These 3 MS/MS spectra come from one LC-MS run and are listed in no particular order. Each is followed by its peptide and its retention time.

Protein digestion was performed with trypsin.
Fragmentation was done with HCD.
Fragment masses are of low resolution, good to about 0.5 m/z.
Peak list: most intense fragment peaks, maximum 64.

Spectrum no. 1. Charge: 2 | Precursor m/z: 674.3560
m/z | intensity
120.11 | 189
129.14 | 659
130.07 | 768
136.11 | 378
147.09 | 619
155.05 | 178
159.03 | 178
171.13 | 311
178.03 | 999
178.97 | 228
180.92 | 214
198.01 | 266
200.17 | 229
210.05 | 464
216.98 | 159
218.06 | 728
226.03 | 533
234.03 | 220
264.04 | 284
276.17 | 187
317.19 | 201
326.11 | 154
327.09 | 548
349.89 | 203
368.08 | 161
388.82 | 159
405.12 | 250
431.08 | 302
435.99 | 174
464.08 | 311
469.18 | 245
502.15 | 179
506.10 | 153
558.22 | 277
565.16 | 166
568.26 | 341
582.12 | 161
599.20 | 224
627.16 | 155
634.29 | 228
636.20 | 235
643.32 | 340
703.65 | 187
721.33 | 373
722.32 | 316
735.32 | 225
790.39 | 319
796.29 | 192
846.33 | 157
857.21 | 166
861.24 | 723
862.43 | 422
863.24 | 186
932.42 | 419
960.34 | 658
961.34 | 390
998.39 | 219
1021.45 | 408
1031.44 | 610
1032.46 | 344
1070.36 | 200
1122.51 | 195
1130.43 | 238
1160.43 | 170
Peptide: PQTHYYAVAVAK
Certainty: very strong, 99%
Matched peaks:
immonium Y	136.11
y1	147.09
a2	198.01
y2	218.06
b2	226.03
y3	317.19
b3	327.09
b7++	431.08
b4	464.08
y5-H2O	469.18
y6	558.22
a5	599.20
b5	627.16
y7	721.33
b6	790.39
b7	861.24
b7 isotope	862.43
b8	960.34
b8 isotope	961.34
y9	1021.45
b9	1031.44
b9 isotope	1032.46
y10	1122.51
b10	1130.43
Elution time: 36.7 minutes

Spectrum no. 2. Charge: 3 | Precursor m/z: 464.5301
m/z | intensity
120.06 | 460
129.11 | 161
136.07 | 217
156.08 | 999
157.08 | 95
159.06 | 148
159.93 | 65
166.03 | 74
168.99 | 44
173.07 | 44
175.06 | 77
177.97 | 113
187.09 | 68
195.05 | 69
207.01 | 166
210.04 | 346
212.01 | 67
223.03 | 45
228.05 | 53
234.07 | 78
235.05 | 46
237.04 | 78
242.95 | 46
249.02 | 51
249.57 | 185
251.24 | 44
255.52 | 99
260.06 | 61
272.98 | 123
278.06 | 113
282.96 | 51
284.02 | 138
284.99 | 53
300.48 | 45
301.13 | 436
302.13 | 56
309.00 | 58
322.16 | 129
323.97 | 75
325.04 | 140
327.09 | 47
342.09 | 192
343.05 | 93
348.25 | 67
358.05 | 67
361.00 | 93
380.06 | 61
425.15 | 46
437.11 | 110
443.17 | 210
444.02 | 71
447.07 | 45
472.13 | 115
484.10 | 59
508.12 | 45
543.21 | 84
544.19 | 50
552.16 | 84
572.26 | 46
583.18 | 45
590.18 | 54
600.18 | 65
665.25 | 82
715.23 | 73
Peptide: YHGNAGDSFTWH
Certainty: very strong, 99%
Matched peaks:
immonium F	120.06
immonium Y	136.07
y1	156.08
immonium W	159.06
b2	301.13
y2	342.09
y3	443.17
y3 isotope	444.02
b4	472.13
b5	543.21
y4	590.18
b6	600.18
b7	715.23
Elution time: 36.8 minutes

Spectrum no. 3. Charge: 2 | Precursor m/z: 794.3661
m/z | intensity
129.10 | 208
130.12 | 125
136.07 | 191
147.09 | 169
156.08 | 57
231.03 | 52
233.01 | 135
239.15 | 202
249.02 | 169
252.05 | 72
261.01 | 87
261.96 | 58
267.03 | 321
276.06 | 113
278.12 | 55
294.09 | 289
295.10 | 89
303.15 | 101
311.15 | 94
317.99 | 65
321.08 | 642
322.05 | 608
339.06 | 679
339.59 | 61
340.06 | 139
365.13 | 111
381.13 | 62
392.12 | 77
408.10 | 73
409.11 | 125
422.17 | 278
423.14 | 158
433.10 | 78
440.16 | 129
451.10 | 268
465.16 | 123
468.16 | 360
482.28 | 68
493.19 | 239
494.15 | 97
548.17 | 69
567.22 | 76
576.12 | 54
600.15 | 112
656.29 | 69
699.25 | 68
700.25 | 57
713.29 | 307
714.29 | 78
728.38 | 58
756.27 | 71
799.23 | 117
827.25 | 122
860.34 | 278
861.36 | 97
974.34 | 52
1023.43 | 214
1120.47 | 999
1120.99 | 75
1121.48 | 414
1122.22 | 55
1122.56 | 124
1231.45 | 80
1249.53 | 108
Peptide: SNHEPYFGYAGAFK
Certainty: very strong, 99%
Matched peaks:
y1-H2O	129.10
immonium Y	136.07
y1	147.09
y2-H2O	276.06
y2	294.09
a3	311.15
b3-H2O	321.08
b3	339.06
y3	365.13
y4	422.17
a4	440.16
b4-NH3	451.10
b4	468.16
y5	493.19
y5 isotope	494.15
b5-NH3	548.17
y6	656.29
y7	713.29
y7 isotope	714.29
b6	728.38
y8	860.34
y8 isotope	861.36
y9	1023.43
y10	1120.47
y11-H2O	1231.45
y11	1249.53
Elution time: 49.7 minutes